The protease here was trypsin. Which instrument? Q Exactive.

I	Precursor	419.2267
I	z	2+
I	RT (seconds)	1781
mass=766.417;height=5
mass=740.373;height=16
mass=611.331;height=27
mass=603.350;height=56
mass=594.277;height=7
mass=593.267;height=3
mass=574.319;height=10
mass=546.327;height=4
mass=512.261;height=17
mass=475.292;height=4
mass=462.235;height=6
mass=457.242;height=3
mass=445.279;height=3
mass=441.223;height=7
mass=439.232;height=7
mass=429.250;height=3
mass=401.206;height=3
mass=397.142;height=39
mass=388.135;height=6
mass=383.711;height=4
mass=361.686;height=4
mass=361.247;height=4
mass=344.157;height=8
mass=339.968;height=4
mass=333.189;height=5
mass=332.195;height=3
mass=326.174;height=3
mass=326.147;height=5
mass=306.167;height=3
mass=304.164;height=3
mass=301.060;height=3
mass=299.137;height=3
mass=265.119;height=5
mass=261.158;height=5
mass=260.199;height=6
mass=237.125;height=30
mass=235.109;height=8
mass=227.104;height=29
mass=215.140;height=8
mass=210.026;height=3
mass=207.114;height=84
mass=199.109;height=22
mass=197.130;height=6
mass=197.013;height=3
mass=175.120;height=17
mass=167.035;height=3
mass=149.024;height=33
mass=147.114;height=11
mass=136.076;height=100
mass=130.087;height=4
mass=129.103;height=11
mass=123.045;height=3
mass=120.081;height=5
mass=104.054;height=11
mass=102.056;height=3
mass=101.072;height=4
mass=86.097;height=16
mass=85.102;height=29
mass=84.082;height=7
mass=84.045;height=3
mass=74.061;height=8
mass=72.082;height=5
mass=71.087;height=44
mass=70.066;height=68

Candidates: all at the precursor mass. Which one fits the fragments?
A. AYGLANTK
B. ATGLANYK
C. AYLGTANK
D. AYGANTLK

Candidate D: AYGANTLK. Per candidate, the matched b and y ions number 6 for A, 4 for B, 7 for C and 9 for D.

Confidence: 0.99
What each peak is:
ion	m/z
immonium Y	136.076
a2	207.114
y6	603.350
immonium L/I	86.097
y1-H2O	129.103
y1	147.114
immonium T	74.061
b2	235.109
internal GANT	344.157
immonium K-NH3	84.082
y2	260.199
y7	766.417
y5	546.327
y4	475.292
y3	361.247
y1-NH3	130.087
y7^2	383.711